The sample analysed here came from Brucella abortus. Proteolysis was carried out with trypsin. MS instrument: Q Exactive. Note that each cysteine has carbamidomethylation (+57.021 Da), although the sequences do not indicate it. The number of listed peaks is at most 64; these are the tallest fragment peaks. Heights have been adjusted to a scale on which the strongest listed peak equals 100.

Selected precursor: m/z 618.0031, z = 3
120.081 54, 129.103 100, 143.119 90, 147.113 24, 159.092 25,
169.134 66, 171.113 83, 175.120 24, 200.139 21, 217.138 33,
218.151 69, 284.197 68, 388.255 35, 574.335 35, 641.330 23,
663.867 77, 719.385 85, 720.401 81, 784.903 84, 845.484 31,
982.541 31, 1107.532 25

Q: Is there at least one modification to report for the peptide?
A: None.

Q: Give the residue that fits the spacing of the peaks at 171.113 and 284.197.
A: Difference 113.084, in line with leucine or isoleucine (L/I) (residue mass 113.084).

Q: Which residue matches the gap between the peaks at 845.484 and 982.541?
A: That is a gap of 137.057, so it matches histidine (H) (residue mass 137.059).

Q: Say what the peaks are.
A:
- y1-H2O, 129.103
- a2, 143.119
- y14^2, 719.385
- y15^2, 784.903
- b2, 171.113
- y2, 218.151
- b3, 284.197
- y4, 388.255
- y5, 574.335
- y8, 845.484
- y9, 982.541
- imm W, 159.092
- y1, 147.113
- y2-H2O, 200.139

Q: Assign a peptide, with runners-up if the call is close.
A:
#1 GLIMGVANNHSLAWGIAK, 99%

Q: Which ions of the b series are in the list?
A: b2 and b3.

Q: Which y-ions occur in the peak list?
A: y1, y2, y4, y5, y8, y9, y14 and y15.

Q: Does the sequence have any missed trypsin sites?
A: No, none.

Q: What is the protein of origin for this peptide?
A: Enoyl-[acyl-carrier-protein] reductase [NADH] (fabI-2, Q57A95), residues 10 to 27.